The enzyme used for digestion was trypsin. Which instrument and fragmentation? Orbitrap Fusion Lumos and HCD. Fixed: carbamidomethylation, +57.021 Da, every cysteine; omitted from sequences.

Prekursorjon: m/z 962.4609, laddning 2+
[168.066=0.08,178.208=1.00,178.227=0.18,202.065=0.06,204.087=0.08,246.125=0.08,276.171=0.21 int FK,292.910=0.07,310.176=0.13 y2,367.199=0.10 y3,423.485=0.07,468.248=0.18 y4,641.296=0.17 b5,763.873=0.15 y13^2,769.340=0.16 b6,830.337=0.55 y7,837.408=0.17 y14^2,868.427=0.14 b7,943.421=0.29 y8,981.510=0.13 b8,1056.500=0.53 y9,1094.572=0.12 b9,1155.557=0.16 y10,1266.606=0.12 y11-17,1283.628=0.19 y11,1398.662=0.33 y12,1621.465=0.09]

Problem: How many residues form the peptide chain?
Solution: Number of residues: 16.

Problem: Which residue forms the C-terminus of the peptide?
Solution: Lysine (K)

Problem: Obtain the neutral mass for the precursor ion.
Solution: 1922.907 Da, calculated as (m/z − 1.00728) × 2.

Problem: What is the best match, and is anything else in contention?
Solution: {"YSFKDQVLISCDTGYK": "almost certain, 99%"}